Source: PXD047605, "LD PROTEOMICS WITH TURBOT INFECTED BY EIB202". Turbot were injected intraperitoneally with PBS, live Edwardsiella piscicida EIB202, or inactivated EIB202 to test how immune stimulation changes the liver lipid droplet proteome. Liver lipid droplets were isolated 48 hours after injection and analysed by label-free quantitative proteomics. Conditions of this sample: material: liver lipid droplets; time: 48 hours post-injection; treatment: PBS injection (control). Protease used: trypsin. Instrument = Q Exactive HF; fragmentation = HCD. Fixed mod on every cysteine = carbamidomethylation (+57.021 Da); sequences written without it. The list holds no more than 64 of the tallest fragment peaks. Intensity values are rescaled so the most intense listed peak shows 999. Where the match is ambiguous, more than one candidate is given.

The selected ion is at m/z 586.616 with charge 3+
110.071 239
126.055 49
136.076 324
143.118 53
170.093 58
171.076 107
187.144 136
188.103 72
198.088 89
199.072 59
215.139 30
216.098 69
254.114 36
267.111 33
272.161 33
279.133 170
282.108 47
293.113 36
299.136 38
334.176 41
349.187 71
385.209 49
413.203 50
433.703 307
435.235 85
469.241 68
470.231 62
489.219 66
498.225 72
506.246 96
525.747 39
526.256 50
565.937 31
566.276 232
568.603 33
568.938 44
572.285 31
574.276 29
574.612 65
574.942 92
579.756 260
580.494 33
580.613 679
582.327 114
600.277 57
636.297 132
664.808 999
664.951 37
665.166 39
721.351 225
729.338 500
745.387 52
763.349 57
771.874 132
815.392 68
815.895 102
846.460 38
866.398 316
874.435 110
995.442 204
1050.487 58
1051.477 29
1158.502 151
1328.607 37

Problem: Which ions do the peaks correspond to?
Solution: y10++ = 664.808; precursor-H2O+++ = 580.613; y5+ = 729.338; immonium Y = 136.076; y6+ = 866.398; y6++ = 433.703; y8++ = 579.756; immonium H = 110.071; y4+ = 566.276; y11++ = 721.351; y7+ = 995.442; y2+ = 279.133; y8+ = 1158.502; int TL-CO = 187.144; y12++ = 771.874; y9++ = 636.297; b6-H2O+ = 582.327; b8-H2O+ = 874.435; y13++ 13C = 815.895; b9-H2O++ = 506.246; b2-H2O+ = 198.088; y3+ = 435.235; y7++ = 498.225; a2+ = 188.103; b2+ = 216.098; b5-H2O+ = 469.241; y13++ = 815.392; y7-H2O++ = 489.219; b2-NH3+ = 199.072; b7-H2O+ = 745.387; b4-NH3+ = 413.203; int GLY = 334.176; b3-H2O+ = 299.136; y10+ = 1328.607; int YE = 293.113; int TLG = 272.161; int EH = 267.111; int TL = 215.139

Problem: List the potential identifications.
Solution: QSTLGLYEHYMRPY (confidence 0.99)

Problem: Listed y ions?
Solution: y2, y3, y4, y5, y6, y7, y8, y9, y10, y11, y12 and y13.